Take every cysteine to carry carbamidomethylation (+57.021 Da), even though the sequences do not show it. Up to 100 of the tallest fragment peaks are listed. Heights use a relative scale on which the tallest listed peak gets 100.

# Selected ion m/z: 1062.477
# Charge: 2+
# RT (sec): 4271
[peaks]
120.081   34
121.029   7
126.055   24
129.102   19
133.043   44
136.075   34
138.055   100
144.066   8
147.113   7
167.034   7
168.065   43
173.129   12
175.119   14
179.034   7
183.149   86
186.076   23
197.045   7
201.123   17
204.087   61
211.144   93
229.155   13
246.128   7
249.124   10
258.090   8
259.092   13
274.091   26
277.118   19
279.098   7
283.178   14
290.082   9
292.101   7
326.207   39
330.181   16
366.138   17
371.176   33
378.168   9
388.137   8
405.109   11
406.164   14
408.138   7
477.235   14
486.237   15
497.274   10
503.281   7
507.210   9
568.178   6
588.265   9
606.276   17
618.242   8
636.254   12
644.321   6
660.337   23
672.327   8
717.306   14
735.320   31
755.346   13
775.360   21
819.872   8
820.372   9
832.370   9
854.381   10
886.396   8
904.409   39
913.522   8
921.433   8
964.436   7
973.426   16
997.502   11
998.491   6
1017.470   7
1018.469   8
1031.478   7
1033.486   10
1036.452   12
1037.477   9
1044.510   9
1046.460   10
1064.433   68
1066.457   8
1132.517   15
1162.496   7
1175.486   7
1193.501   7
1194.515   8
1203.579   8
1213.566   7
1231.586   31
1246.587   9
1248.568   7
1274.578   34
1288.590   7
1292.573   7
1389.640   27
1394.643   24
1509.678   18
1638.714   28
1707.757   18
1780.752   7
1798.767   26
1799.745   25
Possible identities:
#1 VTFEEEPGKDVYDECPLP | very high, 99%
Modifications: only the fixed ones | Monoisotopic mass: 2122.9405 Da | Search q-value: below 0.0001 | Neutral mass: 2122.939 Da
Peak assignments: 229.155 -> y2, 326.207 -> y3, 486.237 -> y4, 1292.573 -> y11, 1389.640 -> y12, 201.123 -> b2, 477.235 -> b4, 606.276 -> b5, 735.320 -> b6, 832.370 -> b7, 1132.517 -> b10, 1231.586 -> b11, 1394.643 -> b12, 1509.678 -> b13, 755.346 -> b13++, 1638.714 -> b14, 819.872 -> b14++, 1798.767 -> b15, 211.144 -> y2-H2O, 1274.578 -> y11-H2O, 330.181 -> b3-H2O, 588.265 -> b5-H2O, 717.306 -> b6-H2O, 1213.566 -> b11-H2O, 1780.752 -> b15-H2O, 173.129 -> a2, 283.178 -> internal PGK, 371.176 -> internal CPL, 378.168 -> internal TFE, 388.137 -> internal EEE, 405.109 -> internal DEC, 406.164 -> internal FEE, 408.138 -> internal YDE, 497.274 -> internal PGKDV, 507.210 -> internal TFEE, 660.337 -> internal PGKDVY, 120.081 -> Imm-F, 133.043 -> Imm-C(cam), 136.075 -> Imm-Y, 820.372 -> b14++ iso1

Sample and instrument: Origin (species): Dicentrarchus labrax. Conditions of this sample: material: blood serum. Protease: trypsin. Instrument = Orbitrap Exploris 480.